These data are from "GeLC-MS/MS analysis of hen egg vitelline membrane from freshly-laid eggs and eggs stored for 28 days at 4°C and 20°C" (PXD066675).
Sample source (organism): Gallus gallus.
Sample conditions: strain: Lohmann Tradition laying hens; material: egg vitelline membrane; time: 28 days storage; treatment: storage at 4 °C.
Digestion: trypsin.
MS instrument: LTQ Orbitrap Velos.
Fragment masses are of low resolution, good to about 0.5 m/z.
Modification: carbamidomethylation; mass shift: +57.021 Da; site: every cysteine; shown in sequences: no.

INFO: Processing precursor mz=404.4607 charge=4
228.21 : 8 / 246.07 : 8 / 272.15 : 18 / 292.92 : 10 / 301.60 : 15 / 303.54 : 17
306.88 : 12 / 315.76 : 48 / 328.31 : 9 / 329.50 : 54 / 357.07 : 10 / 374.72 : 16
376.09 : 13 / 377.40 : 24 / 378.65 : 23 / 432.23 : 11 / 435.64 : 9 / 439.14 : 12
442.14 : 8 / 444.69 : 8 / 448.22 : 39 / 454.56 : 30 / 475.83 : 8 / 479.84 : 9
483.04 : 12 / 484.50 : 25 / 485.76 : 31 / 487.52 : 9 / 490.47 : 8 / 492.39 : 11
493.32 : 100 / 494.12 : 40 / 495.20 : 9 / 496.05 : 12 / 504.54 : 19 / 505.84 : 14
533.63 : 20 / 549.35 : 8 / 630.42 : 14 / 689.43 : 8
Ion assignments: {"y2": 272.15, "y3": 432.23, "y6": 689.43, "y8^2+": 444.69, "y9^2+": 493.32, "y9^3+": 329.50, "y12^3+": 448.22, "y13^3+": 485.76, "b5": 630.42, "b5^2+": 315.76, "a2": 246.07}
Putative peptide: CLRAEPAKSGLCPR, probability 0.99
PTMs: only the fixed ones
Molecular formula: C66H115N23O20S2
Theoretical neutral mass: 1613.8130 Da
Precursor error: +0.4 ppm
Bonds covered: 7 of 13
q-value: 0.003
Protein: WAP four-disulfide core domain 2 (WFDC2, A0A8V0YTD7)
Location: 134-147
Organism: Gallus gallus
Order taken from the database: R3-E5, A7-K8, S9-L11, P13-R14